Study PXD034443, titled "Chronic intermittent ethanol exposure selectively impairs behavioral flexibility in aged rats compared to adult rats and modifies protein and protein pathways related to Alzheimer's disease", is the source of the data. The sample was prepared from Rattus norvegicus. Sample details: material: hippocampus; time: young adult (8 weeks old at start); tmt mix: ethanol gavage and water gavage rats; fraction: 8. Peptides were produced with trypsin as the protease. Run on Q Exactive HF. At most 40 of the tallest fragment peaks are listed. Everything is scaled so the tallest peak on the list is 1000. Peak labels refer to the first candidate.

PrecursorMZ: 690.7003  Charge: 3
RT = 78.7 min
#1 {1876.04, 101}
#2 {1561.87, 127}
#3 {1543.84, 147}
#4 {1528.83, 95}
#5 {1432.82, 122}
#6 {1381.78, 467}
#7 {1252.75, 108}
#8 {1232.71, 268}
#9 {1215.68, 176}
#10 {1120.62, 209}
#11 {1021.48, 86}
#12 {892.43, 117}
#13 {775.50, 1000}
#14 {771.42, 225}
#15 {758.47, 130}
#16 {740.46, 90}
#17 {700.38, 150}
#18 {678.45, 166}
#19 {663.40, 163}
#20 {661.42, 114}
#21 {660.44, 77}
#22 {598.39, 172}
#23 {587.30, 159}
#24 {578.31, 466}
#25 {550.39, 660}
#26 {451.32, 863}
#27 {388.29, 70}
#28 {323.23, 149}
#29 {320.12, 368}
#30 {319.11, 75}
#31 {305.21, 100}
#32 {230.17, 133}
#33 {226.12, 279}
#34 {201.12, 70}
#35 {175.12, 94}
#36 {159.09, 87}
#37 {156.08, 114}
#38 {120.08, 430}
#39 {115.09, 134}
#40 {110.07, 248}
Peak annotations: 775.50 [y4], 451.32 [y1], 550.39 [y2], 120.08 [immonium F], 320.12 [b3], 226.12 [PQ internal], 678.45 [y3], 758.47 [y4-NH3], 661.42 [y3-NH3], 305.21 [cleaved tag], 660.44 [y3-H2O], 319.11 [M[Oxidation]GN internal], 201.12 [LS internal]
Plausible peptides:
1. FGDLSSVSAIM[Oxidation]GNPQVK[TMTpro] (high, 90%)
PTMs: oxidation on M11 and a TMTpro tag on K17
Precursor mass error: +0.1 ppm
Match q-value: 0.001
Residues the ladder does not order: F1-D3, L4-N13